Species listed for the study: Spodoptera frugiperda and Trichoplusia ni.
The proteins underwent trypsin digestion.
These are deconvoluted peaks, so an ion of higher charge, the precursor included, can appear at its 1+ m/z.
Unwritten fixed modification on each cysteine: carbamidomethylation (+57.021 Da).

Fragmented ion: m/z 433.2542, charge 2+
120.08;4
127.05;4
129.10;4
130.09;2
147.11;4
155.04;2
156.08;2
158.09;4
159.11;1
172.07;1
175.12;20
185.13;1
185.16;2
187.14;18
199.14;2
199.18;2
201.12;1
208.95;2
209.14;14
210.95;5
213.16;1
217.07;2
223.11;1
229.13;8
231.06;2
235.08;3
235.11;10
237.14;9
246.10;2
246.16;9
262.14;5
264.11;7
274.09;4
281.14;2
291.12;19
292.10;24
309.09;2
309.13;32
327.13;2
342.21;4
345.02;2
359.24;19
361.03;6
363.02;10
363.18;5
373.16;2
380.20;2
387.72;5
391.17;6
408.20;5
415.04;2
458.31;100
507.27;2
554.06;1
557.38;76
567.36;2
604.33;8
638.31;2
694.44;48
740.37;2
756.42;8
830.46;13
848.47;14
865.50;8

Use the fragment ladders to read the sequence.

The precursor at m/z 433.2542, charge 2+, has a neutral mass of 864.494 Da.

y ions read from the C-terminal end; the starting point is water plus a proton (19.018):
y1 175.12: +156.10 = R
y2 246.16: +71.04 = A
y3 359.24: +113.08 = L/I
y4 458.31: +99.07 = V
y5 557.38: +99.07 = V
y6 694.44: +137.06 = H
From the final y ion to the whole peptide (MH+): 171.06 = a gap that fits G + N (order open)

b series, N-terminal residue first, counted from a proton (1.007):
b2 172.07: +171.06 = a gap that fits G + N (order open)
b3 309.13: +137.06 = H
b4 408.20: +99.07 = V
b5 507.27: +99.07 = V
From the last b ion to the whole peptide (MH+ - H2O): 340.22 = residues left unassigned

Together the steps give {171.06}HVVLAR, with each open stretch written as its mass. Any L could be I.

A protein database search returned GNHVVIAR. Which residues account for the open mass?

171.06 = GN (calculated 171.064)
Whole peptide: calculated 864.493 Da, measured 864.494.

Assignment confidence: 99%
Labelled peaks:
155.04	b(2)-17
158.09	y(1)-17
172.07	b(2)
175.12	y(1)
185.13	int IA
185.16	int VI-28
199.14	int VV
209.14	int HV-28
213.16	int VI
229.13	y(2)-17
237.14	int HV
246.16	y(2)
281.14	a(3)
291.12	b(3)-18
292.10	b(3)-17
309.13	b(3)
342.21	y(3)-17
359.24	y(3)
391.17	b(4)-17
408.20	b(4)
458.31	y(4)
507.27	b(5)
557.38	y(5)
694.44	y(6)
865.50	p